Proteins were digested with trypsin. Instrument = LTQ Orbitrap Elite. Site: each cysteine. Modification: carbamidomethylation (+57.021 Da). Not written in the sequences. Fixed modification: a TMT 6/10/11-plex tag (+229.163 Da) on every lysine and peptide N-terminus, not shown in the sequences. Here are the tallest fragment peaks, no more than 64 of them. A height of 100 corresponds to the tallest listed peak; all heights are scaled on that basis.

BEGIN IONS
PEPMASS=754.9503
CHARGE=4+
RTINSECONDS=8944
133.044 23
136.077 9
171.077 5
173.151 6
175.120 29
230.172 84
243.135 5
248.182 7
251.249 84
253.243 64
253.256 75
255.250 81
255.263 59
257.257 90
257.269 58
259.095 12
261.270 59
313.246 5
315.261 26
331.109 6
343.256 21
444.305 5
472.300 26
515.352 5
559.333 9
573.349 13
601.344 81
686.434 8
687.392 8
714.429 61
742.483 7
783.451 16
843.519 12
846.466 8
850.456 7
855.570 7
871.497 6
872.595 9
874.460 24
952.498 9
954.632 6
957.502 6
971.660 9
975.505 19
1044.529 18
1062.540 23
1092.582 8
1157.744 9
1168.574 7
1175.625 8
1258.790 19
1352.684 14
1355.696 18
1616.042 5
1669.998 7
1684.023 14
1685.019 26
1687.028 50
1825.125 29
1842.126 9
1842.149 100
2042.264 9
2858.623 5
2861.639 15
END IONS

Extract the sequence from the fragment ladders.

A precursor at m/z 754.9503 with charge 4+ means a neutral mass of 3015.772 Da.

y series, C-terminal end first, starting from the mass of water plus a proton (19.018):
y1 175.120: +156.102 = R
y(n) 872.595: +697.475 = an open gap
y(n) 971.660: +99.065 = V
y(n) 1157.744: +186.084 = W
y(n) 1258.790: +101.046 = T
y(n) 1616.042: +357.252 = K(+229.16)
y(n) 1842.149: +226.107 = a gap consistent with E + P
y(n) 2042.264: +200.115 = a gap consistent with L/I + S, or T + V
Subtracting the last y ion from MH+: 974.52 = an open gap

b ladder (N-terminus first), start = proton (1.007):
b1 343.256: +342.249 = L/I with the terminal +229.16
b2 472.300: +129.044 = E
b3 601.344: +129.044 = E
b4 714.429: +113.085 = L/I
b5 874.460: +160.031 = C(+57.02)
b6 975.505: +101.045 = T
b7 1062.540: +87.035 = S
b8 1175.625: +113.085 = L/I

From these steps alone: LEELCTSL{226.107}KTWV{697.475}R. L stands for leucine or isoleucine, which have the same mass.

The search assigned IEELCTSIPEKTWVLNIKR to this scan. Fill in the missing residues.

PE accounts for the 226.107 gap (calc. 226.095).
LNIK(+229.16) accounts for the 697.475 gap (calc. 697.469).
The whole peptide comes to 3015.740 Da, against 3015.772 measured.

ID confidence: 99%
Peak annotations: 133.044 Imm-C(cam), 175.120 y1+, 230.172 tag ion, 315.261 a1+, 343.256 b1+, 444.305 a2+, 472.300 b2+, 515.352 y2-NH3+, 573.349 a3+, 601.344 b3+, 686.434 a4+, 714.429 b4+, 742.483 y4-NH3+, 846.466 a5+, 855.570 y5-NH3+, 871.497 internal PEKTW, 872.595 y5+, 874.460 b5+, 954.632 y6-NH3+, 957.502 b6-H2O+, 971.660 y6+, 975.505 b6+, 1044.529 b7-H2O+, 1062.540 b7+, 1157.744 y7+, 1175.625 b8+, 1258.790 y8+, 1616.042 y9+, 1825.125 y11-NH3+, 1842.149 y11+, 2042.264 y13+